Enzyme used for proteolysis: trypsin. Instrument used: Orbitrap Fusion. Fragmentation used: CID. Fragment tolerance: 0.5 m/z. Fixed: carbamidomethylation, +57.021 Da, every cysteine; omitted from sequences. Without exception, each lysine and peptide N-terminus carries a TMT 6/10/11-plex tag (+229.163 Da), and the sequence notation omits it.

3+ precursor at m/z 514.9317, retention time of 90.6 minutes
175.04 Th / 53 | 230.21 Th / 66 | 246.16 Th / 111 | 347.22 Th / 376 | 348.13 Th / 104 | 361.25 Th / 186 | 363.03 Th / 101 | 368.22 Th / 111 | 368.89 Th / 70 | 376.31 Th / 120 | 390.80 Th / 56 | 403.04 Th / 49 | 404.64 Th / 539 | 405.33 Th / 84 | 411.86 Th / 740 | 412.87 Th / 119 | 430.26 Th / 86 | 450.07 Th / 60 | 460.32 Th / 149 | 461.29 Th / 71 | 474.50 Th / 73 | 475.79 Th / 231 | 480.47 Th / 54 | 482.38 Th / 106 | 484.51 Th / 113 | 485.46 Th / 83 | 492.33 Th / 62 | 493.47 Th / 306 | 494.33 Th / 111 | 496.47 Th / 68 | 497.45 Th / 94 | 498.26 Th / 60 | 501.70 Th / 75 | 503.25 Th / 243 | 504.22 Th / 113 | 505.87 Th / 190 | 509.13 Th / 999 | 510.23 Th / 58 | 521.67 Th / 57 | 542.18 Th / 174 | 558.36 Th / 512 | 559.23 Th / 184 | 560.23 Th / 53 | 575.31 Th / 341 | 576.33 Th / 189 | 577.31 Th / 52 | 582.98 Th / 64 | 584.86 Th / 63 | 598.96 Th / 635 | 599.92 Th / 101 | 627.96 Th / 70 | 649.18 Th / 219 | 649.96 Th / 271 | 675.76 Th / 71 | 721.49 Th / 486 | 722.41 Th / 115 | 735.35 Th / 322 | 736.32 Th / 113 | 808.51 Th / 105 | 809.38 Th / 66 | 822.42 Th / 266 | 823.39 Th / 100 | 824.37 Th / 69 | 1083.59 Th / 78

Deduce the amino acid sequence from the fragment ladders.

The precursor has m/z 514.9317 and charge 3+, which gives a neutral mass of 1541.773 Da.

The y series goes from the C-terminus, and its starting value is water plus a proton (19.018):
y1 175.04: +156.02 = R
y2 246.16: +71.12 = A
y3 347.22: +101.06 = T
y4 460.32: +113.10 = L/I
y5 575.31: +114.99 = D
y6 735.35: +160.04 = C(+57.02)
y7 822.42: +87.07 = S
Gap from the last y ion to MH+: 720.36 = an open gap

Reading from the N-terminal end, the b series starts at a proton (1.007):
b? 558.36: +557.35 = an open gap
b? 721.49: +163.13 = Y
b? 808.51: +87.02 = S
b? 1083.59: +275.08 = possibly C(+57.02) + D, or F + Q, or M(+15.99) + Q (order not shown)

Combined: [gap 557.35]YSCDLTAR. These steps give only the mass of each gap. I and L are not distinguished.

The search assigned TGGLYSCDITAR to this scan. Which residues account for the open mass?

Gap 557.35 -> [TMT6plex]-TGGL (557.338)
Its calculated mass is 1541.771 Da, and the precursor gives 1541.773.

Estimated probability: 0.99
Labelled peaks: 175.04 is y(1), 246.16 is y(2), 347.22 is y(3), 361.25 is b(5)++, 368.22 is y(6)++, 404.64 is b(6)++, 411.86 is y(7)++, 460.32 is y(4), 475.79 is b(7)-H2O++, 493.47 is y(8)++, 509.13 is precursor-H2O+++, 542.18 is b(8)++, 558.36 is b(4), 559.23 is b(4) iso1, 575.31 is y(5), 598.96 is b(9)++, 675.76 is b(11)-H2O++, 721.49 is b(5), 722.41 is b(5) iso1, 735.35 is y(6), 736.32 is y(6) iso1, 808.51 is b(6), 809.38 is b(6) iso1, 822.42 is y(7), 823.39 is y(7) iso1, 1083.59 is b(8)